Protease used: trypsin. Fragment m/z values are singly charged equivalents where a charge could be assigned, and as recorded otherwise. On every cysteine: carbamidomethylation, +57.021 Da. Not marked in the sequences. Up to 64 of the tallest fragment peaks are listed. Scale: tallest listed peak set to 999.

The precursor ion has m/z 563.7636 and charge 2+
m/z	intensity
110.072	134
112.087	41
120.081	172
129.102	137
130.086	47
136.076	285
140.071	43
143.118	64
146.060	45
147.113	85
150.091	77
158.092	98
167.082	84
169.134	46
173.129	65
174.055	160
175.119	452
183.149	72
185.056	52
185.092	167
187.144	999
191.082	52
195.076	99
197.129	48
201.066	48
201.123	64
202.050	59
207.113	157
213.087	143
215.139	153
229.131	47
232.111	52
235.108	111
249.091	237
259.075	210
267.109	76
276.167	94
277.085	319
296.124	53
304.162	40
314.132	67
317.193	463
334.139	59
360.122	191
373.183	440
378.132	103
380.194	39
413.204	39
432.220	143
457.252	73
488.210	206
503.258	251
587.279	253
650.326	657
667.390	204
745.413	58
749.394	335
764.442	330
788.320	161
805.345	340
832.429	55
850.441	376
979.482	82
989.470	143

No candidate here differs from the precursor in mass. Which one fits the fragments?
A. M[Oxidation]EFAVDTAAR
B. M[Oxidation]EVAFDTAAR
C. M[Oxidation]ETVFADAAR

M[Oxidation]ETVFADAAR, labeled C.

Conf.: near certain
Peak assignments:
- y1, 175.119
- y3, 317.193
- y4, 432.220
- y5, 503.258
- y6, 650.326
- y7, 749.394
- y8, 850.441
- y9, 979.482
- b2, 277.085
- b3, 378.132
- y1-NH3, 158.092
- y2-NH3, 229.131
- y8-H2O, 832.429
- b2-CH4SO, 213.087
- b2-H2O, 259.075
- b3-CH4SO, 314.132
- b3-H2O, 360.122
- b4-CH4SO, 413.204
- a2, 249.091
- int. TV-CO, 173.129
- int. TV, 201.123
- int. FAD, 334.139
- imm R-NH3, 112.087
- imm F, 120.081